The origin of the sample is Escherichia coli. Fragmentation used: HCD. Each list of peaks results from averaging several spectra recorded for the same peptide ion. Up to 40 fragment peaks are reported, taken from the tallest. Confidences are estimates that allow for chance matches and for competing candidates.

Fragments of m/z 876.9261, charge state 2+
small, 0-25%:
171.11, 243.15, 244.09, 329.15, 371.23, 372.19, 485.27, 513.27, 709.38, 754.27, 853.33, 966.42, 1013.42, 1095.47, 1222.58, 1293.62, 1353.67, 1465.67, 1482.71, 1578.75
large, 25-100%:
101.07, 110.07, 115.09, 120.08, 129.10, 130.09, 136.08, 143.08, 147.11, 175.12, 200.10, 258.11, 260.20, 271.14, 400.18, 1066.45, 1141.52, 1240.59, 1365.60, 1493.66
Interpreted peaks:
- y1 +K, 147.11
- y2 +I, 260.20
- y10, 1141.52
- y11 +V, 1240.59
- y12 +L, 1353.67
- y13 +E, 1482.71
- b2 +AA, 143.08
- b3 +G, 200.10
- b4 +A, 271.14
- b5 +E, 400.18
- b6 +L, 513.27
- b11, 1066.45
- b14 +LAD, 1365.60
- b15 +Q, 1493.66
- y1-H2O, 129.10
- y1-NH3, 130.09
- y3-NH3, 371.23
- y4-H2O, 485.27
- y11-H2O, 1222.58
- a2, 115.09
- a4, 243.15
- a5, 372.19
- a15, 1465.67
- DQ internal, 244.09
- GAE internal, 258.11
- AGAE internal, 329.15
- Imm-Q, 101.07
Best hit: AAGAELVGMEDLADQIK and a sodium ion in place of a proton (+21.982 Da), position not fixed by the fragments
P(correct): 99%
Protein match: Large ribosomal subunit protein uL1 (rplA, P0A7L0)